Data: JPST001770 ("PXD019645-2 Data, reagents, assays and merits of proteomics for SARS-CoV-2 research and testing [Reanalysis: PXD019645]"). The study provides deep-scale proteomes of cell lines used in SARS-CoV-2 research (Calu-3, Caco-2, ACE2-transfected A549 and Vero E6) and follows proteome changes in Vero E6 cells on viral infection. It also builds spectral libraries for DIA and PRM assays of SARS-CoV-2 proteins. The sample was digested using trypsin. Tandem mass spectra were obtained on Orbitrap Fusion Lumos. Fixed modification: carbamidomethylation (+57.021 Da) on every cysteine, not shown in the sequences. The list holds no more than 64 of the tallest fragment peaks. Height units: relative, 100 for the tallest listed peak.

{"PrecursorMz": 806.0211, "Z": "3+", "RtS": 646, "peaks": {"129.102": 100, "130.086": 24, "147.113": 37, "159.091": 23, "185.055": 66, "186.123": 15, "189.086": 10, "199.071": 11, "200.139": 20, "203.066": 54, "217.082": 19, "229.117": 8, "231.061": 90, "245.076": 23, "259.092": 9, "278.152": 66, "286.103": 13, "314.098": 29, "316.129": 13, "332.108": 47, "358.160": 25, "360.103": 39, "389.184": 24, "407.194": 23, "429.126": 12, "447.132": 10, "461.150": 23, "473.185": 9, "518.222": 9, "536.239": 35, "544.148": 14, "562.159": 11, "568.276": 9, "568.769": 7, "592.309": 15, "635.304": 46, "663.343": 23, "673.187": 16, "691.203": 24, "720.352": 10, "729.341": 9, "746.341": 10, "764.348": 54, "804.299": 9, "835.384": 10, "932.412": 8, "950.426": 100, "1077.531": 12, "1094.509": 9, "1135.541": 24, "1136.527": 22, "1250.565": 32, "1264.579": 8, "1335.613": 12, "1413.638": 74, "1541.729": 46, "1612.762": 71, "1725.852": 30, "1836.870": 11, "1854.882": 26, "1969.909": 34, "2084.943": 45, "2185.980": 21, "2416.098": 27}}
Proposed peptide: DDTDDEIAKYDGKWEVEEMK
Estimated probability: 99%
Mods: none
Theoretical neutral mass: 2415.0424 Da
Precursor error: -0.4 ppm
Explained intensity: 86%
Precursor neutral mass: 2415.041 Da
Order not fixed by the main ion series: G12-K13
Peak assignments: 129.10 = y1-H2O, 950.43 = y7, 231.06 = b2, 1413.64 = y11, 1612.76 = y13, 278.15 = y2, 203.07 = a2, 764.35 = y6, 332.11 = b3, 1541.73 = y12, 635.30 = y5, 2084.94 = y17, 360.10 = DDE internal, 147.11 = y1, 536.24 = y4, 1969.91 = y16, 1250.57 = y10, 1725.85 = y14, 314.10 = b3-H2O, 1854.88 = y15, 358.16 = DEI internal, 130.09 = y1-NH3, 389.18 = y3-H2O, 1135.54 = y9, 691.20 = b6, 159.09 = imm(W), 407.19 = y3, 461.15 = TDDE internal, 245.08 = DE internal, 2185.98 = y18, 200.14 = AK internal, 217.08 = DT internal, 673.19 = b6-H2O, 186.12 = GK internal, 544.15 = b5-H2O, 316.13 = WE internal, 429.13 = b4-H2O, 562.16 = b5, 199.07 = DT-H2O internal, 1836.87 = y15-H2O, 189.09 = DT-CO internal, 746.34 = y6-H2O, 447.13 = b4, 568.28 = y9^2+, 259.09 = EE internal, 518.22 = y4-H2O, 473.19 = DDEI internal, 229.12 = EV internal, 932.41 = y7-H2O